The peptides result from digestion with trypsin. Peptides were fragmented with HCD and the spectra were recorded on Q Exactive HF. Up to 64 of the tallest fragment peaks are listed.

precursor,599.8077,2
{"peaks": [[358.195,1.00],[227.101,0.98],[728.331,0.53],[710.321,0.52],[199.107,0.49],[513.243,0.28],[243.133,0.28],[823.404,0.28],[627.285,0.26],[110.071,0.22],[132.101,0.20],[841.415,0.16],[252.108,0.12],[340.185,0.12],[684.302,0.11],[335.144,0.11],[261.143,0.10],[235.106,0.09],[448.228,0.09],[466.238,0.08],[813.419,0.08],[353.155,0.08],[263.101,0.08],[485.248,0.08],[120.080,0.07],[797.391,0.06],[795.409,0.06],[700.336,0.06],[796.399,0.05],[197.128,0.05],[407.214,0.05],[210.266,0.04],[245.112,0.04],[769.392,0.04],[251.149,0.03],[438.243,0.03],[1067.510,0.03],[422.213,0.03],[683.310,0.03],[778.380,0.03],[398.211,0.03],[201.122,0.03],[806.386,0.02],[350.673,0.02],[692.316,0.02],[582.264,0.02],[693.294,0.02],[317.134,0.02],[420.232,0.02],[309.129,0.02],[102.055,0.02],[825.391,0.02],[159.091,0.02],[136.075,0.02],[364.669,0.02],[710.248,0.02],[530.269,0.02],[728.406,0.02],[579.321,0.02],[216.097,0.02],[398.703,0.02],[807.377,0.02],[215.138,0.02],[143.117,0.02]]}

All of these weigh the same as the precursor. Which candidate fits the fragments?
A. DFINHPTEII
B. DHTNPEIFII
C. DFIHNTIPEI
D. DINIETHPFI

It's C: DFIHNTIPEI. Matches (b and y ions) = 5 for A, 3 for B, 10 for C and 3 for D.

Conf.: secure, 99%
Labelled peaks:
ion	m/z
E immonium	102.055
H immonium	110.071
F immonium	120.080
y1	132.101
int. TI-H2O	197.128
int. PE-CO	199.107
int. TI	215.138
int. NT	216.097
int. PE	227.101
a2	235.106
y2-H2O	243.133
int. IH	251.149
int. HN	252.108
y2	261.143
b2	263.101
int. HNT-H2O	335.144
y3-H2O	340.185
int. HNT	353.155
y3	358.195
b6^2	364.669
int. IHNT	466.238
a4	485.248
b4	513.243
b5	627.285
a6	700.336
b6-H2O	710.321
b6	728.331
a7	813.419
b7-H2O	823.404
b7	841.415
b9	1067.510